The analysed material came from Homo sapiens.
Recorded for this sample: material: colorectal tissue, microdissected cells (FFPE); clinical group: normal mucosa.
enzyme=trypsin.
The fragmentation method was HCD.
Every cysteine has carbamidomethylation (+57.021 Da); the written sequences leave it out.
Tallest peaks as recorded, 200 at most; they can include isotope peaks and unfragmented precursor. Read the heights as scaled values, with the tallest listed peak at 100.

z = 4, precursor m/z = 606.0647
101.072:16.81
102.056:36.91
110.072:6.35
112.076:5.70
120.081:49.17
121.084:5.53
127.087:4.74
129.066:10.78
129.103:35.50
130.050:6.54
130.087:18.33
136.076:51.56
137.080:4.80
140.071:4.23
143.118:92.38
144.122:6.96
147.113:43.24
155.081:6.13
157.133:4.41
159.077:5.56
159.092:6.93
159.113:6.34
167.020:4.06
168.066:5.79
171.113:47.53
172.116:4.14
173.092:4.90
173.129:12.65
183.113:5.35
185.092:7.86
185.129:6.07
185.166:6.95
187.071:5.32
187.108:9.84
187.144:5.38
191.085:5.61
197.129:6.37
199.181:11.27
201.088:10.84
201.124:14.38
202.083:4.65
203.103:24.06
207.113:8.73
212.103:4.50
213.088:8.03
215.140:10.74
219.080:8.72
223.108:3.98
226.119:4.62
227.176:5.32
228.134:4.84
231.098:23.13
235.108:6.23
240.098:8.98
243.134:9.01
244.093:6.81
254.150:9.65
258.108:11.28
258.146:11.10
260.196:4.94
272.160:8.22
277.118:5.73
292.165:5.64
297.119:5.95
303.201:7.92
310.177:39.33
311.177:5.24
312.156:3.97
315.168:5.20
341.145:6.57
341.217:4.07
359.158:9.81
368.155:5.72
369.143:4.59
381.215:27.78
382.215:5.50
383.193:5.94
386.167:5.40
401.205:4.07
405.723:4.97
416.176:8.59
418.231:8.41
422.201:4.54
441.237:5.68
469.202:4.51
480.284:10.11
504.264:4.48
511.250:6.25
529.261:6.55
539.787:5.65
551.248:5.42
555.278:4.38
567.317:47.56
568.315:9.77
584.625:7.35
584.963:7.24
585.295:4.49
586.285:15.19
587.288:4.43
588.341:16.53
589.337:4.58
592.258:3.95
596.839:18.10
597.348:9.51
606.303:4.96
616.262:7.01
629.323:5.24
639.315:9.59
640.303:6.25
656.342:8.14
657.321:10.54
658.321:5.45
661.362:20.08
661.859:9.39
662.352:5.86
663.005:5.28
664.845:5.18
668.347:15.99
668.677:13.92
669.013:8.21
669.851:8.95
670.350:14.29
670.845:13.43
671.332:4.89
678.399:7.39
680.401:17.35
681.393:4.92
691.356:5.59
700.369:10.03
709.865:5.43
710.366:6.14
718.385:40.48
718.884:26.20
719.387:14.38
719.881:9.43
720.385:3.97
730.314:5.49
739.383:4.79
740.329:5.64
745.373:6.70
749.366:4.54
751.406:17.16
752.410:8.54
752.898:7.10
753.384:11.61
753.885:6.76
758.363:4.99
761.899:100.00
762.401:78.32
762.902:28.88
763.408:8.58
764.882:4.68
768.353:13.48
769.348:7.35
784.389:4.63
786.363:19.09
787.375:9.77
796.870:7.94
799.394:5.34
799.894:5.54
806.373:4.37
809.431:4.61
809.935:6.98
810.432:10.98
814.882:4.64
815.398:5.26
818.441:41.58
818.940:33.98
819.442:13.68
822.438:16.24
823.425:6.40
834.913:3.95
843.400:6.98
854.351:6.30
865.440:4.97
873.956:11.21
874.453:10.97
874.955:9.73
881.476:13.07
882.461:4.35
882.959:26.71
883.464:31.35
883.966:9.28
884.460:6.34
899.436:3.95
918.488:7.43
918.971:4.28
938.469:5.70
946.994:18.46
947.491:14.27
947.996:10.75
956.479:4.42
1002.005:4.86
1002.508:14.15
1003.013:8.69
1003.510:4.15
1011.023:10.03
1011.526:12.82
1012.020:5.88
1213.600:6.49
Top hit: AVTEQGAELSNEERNLLSVAYK (0.99)
Theoretical neutral mass: 2420.2183 Da
Error: +4.7 ppm
Intensity explained: 71%
Cleavages seen: 18 of 21
Protein's organism: Homo sapiens
Observed mass: 2420.230 Da
Residues the ladder does not order: A1-V2, E13-N15
Fragment matches: 101.07 [immonium Q]; 102.06 [immonium E]; 129.07 [GA internal]; 129.10 [y1-H2O]; 130.09 [y1-NH3]; 136.08 [immonium Y]; 137.08 [immonium Y iso1]; 143.12 [a2]; 144.12 [a2 iso1]; 147.11 [y1]; 159.11 [SV-CO internal]; 171.11 [b2]; 172.12 [b2 iso1]; 173.09 [AE-CO internal]; 173.13 [VT-CO internal]; 183.11 [VT-H2O internal]; 187.11 [SV internal]; 199.18 [LL-CO internal]; 201.09 [AE internal]; 201.12 [VT internal]; 202.08 [SN internal]; 203.10 [TE-CO internal]; 207.11 [AY-CO internal]; 213.09 [TE-H2O internal]; 215.14 [EL-CO internal]; 227.18 [LL internal]; 228.13 [NL internal]; 231.10 [TE internal]; 235.11 [AY internal]; 240.10 [EQ-H2O internal]; 243.13 [EL internal]; 244.09 [NE internal]; 254.15 [b3-H2O]; 258.11 [EQ internal]; 258.15 [SVA internal]; 272.16 [b3]; 292.17 [y2-H2O]; 310.18 [y2]; 315.17 [LSN internal]; 341.15 [TEQ-H2O internal]; 341.22 [NLL internal]; 359.16 [TEQ internal]; 381.22 [y3]; 382.22 [y3 iso1]; 383.19 [b4-H2O]; 386.17 [EQGA internal]; 401.21 [b4]; 416.18 [TEQG internal]; 441.24 [y11³⁺]; 480.28 [y4]; 511.25 [b5-H2O]; 529.26 [b5]; 567.32 [y5]; 568.32 [y5 iso1]; 586.29 [b6]; 587.29 [b6 iso1]; 596.84 [y10²⁺]; 629.32 [a7]; 639.32 [b7-H2O]; 640.30 [b7-NH3]; 657.32 [b7]; 658.32 [b7 iso1]; 661.36 [y11²⁺]; 661.86 [y11²⁺ iso1]; 680.40 [y6]; 709.87 [y12-NH3²⁺]; 710.37 [y12-NH3²⁺ iso1]; 718.39 [y12²⁺]; 718.88 [y12²⁺ iso1]; 719.39 [y12²⁺ iso2]; 752.90 [y13-H2O²⁺]; 753.38 [y13-NH3²⁺]; 753.89 [y13-NH3²⁺ iso1]; 761.90 [y13²⁺]; 762.40 [y13²⁺ iso1]; 762.90 [y13²⁺ iso2]; 763.41 [y13²⁺ iso3]; 768.35 [b8-H2O]; 786.36 [b8]; 806.37 [b15-NH3²⁺]; 809.43 [y14-H2O²⁺]; 809.94 [y14-NH3²⁺]; 810.43 [y14-NH3²⁺ iso1]; 814.88 [b15²⁺]; 818.44 [y14²⁺]; 818.94 [y14²⁺ iso1]; 819.44 [y14²⁺ iso2]; 873.96 [y15-H2O²⁺]; 874.45 [y15-H2O²⁺ iso1]; 874.96 [y15-H2O²⁺ iso2]; 882.96 [y15²⁺]; 883.46 [y15²⁺ iso1]; 883.97 [y15²⁺ iso2]; 918.49 [y16²⁺]; 918.97 [b17-H2O²⁺]; 938.47 [y17-NH3²⁺]; 946.99 [y17²⁺]; 947.49 [y17²⁺ iso1]; 948.00 [y17²⁺ iso2]; 1002.01 [y18-H2O²⁺]; 1002.51 [y18-NH3²⁺]; 1003.01 [y18-NH3²⁺ iso1]; 1003.51 [y18-NH3²⁺ iso2]; 1011.02 [y18²⁺]; 1011.53 [y18²⁺ iso1]; 1012.02 [y18²⁺ iso2]